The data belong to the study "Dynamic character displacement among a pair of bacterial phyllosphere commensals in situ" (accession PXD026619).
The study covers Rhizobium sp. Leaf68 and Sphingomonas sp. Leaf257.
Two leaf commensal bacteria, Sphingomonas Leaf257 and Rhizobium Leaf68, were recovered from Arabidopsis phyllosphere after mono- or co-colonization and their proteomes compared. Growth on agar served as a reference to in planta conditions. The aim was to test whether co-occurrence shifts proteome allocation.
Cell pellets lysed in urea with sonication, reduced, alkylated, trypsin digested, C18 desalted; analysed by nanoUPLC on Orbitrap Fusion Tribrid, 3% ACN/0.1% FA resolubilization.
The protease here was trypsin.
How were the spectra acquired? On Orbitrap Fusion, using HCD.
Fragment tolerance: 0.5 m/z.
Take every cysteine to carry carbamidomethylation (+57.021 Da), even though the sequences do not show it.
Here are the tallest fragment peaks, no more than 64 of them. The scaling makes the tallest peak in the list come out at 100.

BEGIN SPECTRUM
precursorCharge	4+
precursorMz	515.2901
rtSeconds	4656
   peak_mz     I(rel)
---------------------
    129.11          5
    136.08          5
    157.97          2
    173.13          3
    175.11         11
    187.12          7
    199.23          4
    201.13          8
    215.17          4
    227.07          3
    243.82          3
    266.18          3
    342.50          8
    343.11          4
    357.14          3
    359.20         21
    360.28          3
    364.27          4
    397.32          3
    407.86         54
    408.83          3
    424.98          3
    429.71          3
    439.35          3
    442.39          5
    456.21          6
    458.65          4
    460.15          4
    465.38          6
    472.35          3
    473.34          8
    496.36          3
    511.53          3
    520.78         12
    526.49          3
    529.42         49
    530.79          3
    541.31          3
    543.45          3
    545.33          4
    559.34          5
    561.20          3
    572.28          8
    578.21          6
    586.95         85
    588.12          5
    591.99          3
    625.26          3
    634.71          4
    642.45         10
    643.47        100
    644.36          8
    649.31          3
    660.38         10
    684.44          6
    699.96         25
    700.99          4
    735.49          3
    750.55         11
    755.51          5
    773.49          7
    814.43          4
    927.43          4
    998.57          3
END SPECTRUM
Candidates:
1. MKVTVTILDQDLRADALR (0.99)
PTMs: none; Observed mass: 2057.131 Da; Order taken from the database: M1-V5, Q10-D11, L12-R13, A14-L17
Marked peaks:
175.11	y1
359.20	y3 or b3
407.86	y7(2+)
456.21	y4-H2O
520.78	y9-NH3(2+) or y9-H2O(2+)
529.42	y9(2+)
541.31	b5-H2O
545.33	y5
559.34	b5
586.95	y10(2+)
642.45	b6-H2O
643.47	y11(2+)
660.38	b6
699.96	y12(2+)
750.55	y13(2+)
773.49	b7
814.43	y7